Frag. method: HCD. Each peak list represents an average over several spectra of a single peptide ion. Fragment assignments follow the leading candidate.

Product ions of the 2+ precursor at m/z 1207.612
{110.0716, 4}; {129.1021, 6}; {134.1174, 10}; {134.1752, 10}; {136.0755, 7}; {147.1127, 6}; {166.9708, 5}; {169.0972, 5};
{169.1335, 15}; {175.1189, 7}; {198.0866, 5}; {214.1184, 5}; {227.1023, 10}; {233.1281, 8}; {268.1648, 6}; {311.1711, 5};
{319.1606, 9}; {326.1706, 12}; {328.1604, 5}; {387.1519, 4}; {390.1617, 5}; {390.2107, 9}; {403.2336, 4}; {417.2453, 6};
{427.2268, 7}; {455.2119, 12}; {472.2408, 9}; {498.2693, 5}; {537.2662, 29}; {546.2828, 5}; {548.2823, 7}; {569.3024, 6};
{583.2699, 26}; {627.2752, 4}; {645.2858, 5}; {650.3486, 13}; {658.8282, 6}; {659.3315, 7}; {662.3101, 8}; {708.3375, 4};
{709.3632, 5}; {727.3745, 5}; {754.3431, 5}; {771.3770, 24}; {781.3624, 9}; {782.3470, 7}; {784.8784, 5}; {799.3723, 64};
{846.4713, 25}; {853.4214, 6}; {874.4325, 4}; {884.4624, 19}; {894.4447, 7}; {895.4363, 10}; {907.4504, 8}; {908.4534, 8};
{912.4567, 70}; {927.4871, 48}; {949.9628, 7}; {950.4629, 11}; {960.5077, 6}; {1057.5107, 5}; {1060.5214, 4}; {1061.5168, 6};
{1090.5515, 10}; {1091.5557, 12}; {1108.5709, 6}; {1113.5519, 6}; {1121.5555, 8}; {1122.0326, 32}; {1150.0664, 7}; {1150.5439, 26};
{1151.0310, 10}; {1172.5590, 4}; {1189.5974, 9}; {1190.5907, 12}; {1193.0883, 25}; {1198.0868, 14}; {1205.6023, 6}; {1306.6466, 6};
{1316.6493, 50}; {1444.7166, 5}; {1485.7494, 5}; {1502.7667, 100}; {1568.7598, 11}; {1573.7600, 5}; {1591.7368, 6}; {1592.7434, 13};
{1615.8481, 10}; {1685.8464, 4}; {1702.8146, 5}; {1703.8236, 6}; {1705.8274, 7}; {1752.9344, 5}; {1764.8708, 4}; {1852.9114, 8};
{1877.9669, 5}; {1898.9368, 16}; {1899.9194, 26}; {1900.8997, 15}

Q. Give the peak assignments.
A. imm(H) (110.0716), y1-H2O (129.1021), y1 (147.1127), b3-H2O (268.1648), int. NPV (311.1711), y3 (319.1606), y5 (537.2662), b6-NH3 (645.2858), y6 (650.3486), b6 (662.3101), a7 (771.3770), b7-H2O (781.3624), b7-NH3 (782.3470), b14²⁺ (784.8784), b7 (799.3723), y8 (846.4713), b16-NH3²⁺ (874.4325), a8 (884.4624), b8-H2O (894.4447), b8-NH3 (895.4363), b8 (912.4567), y9 (960.5077), y10 (1091.5557), b10 (1108.5709), y11 (1205.6023), y12 (1306.6466), y14-NH3 (1485.7494), y14 (1502.7667), b14 (1568.7598), y15 (1615.8481), b16 (1764.8708), b17 (1877.9669)

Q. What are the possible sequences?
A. TLADNFHIP[+28.0313]ATNMNPVIFAGDK
How sure: 99%